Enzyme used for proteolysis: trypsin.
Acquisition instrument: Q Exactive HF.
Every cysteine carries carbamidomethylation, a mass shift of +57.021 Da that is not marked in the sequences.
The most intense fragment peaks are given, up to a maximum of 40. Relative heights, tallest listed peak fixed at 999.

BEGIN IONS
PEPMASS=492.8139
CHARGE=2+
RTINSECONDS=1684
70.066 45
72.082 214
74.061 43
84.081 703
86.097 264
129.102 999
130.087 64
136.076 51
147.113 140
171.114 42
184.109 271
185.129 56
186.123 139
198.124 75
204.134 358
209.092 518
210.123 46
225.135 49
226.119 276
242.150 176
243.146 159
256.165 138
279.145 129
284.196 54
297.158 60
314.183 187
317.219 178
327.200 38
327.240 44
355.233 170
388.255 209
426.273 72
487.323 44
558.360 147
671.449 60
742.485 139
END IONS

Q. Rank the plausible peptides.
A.
1) NKALAVALGK (near certain, 99%)

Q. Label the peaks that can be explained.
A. y1-H2O = 129.102; immonium K-NH3 = 84.081; y2 = 204.134; b2-NH3 = 226.119; immonium L/I = 86.097; immonium V = 72.082; y4 = 388.255; b3 = 314.183; y3 = 317.219; internal-AVA = 242.150; internal-ALAV = 355.233; b2 = 243.146; y6 = 558.360; y1 = 147.113; y2-H2O = 186.123; y8 = 742.485; internal-ALA = 256.165; y1-NH3 = 130.087; y7 = 671.449; b3-NH3 = 297.158; internal-AL = 185.129; internal-LAV = 284.196; b2-H2O = 225.135; y5 = 487.323; internal-AV = 171.114

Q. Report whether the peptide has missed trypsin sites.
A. 1, on the C-terminal side of K2.

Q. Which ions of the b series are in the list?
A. b2 and b3.

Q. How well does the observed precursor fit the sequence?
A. Theoretical m/z = 492.8137, thus error = +0.5 ppm.

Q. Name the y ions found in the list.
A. y1, y2, y3, y4, y5, y6, y7 and y8.